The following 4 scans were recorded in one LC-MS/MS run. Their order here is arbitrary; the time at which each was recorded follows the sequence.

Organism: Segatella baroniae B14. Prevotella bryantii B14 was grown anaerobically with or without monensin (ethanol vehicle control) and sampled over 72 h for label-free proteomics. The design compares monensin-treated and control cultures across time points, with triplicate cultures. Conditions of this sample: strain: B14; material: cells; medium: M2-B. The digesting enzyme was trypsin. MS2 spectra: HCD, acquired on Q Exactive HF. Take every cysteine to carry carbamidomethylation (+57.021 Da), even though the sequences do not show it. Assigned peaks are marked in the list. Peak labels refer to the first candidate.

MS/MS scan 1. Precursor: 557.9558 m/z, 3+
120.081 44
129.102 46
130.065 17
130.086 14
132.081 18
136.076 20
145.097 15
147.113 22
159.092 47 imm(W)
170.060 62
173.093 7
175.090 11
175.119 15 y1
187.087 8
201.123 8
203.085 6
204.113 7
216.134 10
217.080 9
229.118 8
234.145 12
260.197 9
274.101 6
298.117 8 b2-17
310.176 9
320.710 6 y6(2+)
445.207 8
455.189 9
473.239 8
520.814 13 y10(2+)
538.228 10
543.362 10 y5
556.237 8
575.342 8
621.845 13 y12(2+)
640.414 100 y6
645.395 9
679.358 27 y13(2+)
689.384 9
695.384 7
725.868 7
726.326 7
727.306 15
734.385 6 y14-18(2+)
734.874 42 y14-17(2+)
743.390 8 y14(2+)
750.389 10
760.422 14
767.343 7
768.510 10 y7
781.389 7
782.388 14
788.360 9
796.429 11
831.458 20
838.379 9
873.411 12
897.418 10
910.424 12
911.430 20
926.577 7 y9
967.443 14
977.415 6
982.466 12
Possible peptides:
1. WQDSDNGTKPGVVLR [90%]
Recorded at 46.1 min

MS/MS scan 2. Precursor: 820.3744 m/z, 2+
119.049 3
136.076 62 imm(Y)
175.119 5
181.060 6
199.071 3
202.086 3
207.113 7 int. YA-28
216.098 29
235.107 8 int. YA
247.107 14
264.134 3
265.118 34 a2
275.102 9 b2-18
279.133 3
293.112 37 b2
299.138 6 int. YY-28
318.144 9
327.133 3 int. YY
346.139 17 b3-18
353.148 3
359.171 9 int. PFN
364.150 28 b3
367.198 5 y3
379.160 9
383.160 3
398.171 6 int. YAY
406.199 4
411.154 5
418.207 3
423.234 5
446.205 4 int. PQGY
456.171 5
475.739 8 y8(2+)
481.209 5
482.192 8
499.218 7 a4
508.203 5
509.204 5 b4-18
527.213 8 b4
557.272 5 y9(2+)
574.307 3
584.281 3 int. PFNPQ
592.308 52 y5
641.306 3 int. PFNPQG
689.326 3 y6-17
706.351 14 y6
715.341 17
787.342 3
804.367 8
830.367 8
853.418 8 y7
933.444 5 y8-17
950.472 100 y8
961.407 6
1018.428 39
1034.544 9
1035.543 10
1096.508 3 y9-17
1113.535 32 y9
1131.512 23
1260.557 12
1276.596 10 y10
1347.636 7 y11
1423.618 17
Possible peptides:
1. EYAYYPFNPQGYK [99%]
Probable co-eluting peptide: SQYELGMDYEFTR, charge 2, m/z 819.86; its peaks: y1 175.12 | b2 216.10 | b3 379.16 | y3 423.23 | b4 508.20 | y5 715.34 | y6 830.37 | y7 961.41 | y8 1018.43 | y9 1131.51 | y10 1260.56 | y11 1423.62
Recorded at 64.6 min

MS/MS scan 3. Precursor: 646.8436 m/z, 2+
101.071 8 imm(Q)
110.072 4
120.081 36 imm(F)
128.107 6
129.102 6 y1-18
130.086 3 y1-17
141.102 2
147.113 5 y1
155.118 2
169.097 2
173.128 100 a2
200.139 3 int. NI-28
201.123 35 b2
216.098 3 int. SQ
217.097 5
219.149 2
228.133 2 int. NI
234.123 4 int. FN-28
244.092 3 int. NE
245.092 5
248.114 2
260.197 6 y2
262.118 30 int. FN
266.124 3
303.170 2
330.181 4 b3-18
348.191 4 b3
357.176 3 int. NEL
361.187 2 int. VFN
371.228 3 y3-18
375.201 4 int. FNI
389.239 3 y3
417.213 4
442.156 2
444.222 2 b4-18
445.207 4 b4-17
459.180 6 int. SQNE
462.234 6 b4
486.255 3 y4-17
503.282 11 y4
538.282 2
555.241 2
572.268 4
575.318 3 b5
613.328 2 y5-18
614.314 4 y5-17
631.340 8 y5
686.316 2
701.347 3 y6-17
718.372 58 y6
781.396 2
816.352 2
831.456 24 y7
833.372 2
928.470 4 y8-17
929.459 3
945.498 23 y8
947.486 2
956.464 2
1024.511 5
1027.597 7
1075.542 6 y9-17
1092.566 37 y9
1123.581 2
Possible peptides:
1. TVFNISQNELK [99%]
Recorded at 58.3 min

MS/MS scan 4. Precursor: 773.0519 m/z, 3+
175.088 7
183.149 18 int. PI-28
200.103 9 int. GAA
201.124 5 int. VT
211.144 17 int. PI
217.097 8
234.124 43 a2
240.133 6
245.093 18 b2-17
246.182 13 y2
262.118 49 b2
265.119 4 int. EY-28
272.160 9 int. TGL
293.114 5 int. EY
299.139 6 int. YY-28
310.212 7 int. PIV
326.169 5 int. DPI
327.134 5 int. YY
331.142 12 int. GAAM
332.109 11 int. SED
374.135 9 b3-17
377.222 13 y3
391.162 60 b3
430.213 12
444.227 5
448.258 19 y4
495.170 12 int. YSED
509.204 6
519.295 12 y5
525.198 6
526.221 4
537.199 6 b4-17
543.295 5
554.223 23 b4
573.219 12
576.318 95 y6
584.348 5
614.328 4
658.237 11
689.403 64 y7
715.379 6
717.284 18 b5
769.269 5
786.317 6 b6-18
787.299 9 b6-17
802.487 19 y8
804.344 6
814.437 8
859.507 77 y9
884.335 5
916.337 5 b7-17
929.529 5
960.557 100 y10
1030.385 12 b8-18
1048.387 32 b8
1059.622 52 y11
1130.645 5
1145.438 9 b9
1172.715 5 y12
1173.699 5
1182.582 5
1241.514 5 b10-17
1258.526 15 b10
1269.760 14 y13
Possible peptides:
1. NFEYYSEDPIVTGLIGAAMVK [99%]
Recorded at 87.3 min